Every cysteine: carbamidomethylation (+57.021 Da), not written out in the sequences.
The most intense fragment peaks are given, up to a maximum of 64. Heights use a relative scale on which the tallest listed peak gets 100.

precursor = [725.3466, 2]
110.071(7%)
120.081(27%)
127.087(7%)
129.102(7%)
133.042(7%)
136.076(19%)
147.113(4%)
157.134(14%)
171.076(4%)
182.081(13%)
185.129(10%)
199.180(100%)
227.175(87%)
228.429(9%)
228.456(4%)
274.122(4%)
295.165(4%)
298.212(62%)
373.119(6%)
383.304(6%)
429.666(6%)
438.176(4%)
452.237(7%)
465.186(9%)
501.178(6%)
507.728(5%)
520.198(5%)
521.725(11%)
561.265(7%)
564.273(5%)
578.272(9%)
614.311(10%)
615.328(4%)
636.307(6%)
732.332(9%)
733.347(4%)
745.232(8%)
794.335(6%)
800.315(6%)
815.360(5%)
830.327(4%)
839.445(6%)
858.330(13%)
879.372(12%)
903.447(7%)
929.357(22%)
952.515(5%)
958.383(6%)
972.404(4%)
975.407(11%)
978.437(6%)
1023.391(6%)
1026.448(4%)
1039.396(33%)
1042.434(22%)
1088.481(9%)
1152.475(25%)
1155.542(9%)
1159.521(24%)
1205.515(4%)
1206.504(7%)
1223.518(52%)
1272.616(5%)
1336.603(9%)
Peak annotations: 182.08 y1 +Y; 295.17 y2 +L; 561.27 y4 +HE; 732.33 y6 +GN; 879.37 y7 +M[Oxidation]; 1039.40 y8 +C; 520.20 y8^2; 1152.48 y9 +L; 1223.52 y10 +A; 1336.60 y11 +L; 227.18 b2 +IL; 298.21 b3 +A; 578.27 b10^2; 1088.48 y9-CH4SO; 1159.52 y10-CH4SO; 1205.52 y10-H2O; 1206.50 y10-NH3; 199.18 a2; 157.13 internal-LA-CO; 185.13 internal-LA; 274.12 internal-LC; 438.18 internal-GNHE; 110.07 Imm-H; 133.04 Imm-C(cam); 136.08 Imm-Y
ID: ILALCM[Oxidation]GNHELY
Confidence in the match: firm
Modified residues: oxidation on M6 | Theoretical neutral mass: 1448.6792 Da | Precursor mass error: -0.4 ppm | Explained intensity: 64% | Cleavage: one end was not made by the enzyme

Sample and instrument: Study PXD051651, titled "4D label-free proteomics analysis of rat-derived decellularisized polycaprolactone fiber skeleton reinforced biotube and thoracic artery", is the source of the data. The biological material was derived from Rattus norvegicus. Sample conditions: material: decellularized polycaprolactone fiber reinforced biotube. Proteins were proteolysed with trypsin. The instrument in this experiment was Orbitrap Fusion; ions were fragmented by HCD.